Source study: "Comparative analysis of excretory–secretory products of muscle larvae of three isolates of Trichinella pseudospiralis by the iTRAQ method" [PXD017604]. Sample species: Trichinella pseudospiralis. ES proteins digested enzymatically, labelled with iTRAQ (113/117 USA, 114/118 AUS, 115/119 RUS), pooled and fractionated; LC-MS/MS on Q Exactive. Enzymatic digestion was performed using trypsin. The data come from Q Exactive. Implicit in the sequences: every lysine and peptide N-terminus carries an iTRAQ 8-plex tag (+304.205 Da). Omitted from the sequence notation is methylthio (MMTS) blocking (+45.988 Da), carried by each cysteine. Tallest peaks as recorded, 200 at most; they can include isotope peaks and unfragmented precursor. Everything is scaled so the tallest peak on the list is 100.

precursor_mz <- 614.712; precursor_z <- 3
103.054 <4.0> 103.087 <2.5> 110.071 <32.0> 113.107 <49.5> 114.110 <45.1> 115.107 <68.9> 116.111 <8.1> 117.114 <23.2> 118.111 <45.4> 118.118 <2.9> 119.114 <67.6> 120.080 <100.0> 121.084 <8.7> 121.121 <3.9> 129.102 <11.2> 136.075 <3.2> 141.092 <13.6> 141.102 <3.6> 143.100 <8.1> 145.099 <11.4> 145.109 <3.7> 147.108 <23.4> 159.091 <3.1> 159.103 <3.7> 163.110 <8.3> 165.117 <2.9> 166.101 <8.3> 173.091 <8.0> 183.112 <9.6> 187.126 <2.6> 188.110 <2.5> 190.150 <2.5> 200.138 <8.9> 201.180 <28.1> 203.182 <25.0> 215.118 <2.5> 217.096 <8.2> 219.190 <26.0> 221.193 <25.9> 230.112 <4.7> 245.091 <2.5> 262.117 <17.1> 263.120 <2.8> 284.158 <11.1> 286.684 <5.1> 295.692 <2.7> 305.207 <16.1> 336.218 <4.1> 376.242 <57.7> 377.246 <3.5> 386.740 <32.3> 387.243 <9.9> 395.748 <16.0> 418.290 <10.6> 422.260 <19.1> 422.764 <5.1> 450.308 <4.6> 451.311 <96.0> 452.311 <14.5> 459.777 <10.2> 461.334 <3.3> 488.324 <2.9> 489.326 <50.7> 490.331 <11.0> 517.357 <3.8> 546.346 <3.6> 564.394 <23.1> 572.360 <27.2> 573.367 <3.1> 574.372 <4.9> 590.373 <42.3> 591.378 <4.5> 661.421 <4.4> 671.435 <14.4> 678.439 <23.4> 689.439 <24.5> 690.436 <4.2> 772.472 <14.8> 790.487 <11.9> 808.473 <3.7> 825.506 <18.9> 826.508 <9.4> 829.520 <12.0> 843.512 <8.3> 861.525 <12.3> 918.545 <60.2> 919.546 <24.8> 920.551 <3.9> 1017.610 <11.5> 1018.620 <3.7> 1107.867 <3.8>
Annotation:
tag reporter 113.107
tag reporter 114.110
tag reporter 115.107
tag reporter 116.111
tag reporter 117.114
tag reporter 118.111
tag reporter 118.118
tag reporter 119.114
tag reporter 121.121
internal-TA 173.091
internal-TAG 230.112
internal-FN 262.117
internal-FN M+1 263.120
whole tag 305.207
b1 376.242
b1 M+1 377.246
y1 451.311
y1 M+1 452.311
a2 461.334
b2 489.326
b2 M+1 490.331
y2 564.394
b3-18 572.360
b3-18 M+1 573.367
b3 590.373
b3 M+1 591.378
b4-18 671.435
y3 678.439
b4 689.439
b5-18 772.472
b5 790.487
y4-17 808.473
y4 825.506
y4 M+1 826.508
b6-18 843.512
b6 861.525
b7 918.545
b7 M+1 919.546
b7 M+2 920.551
b8 1017.610
b8 M+1 1018.620
Leading candidate: AITVTAGVFNIK
Estimated confidence: confident, 99%
Elemental formula: C71[13C]14H144N20[15N]2O22
Intensity explained: 63%
Cleavages seen: 11 of 11
Observed mass: 1841.114 Da
Peptide ends: one end was not made by the enzyme
Order not fixed by the main ion series: none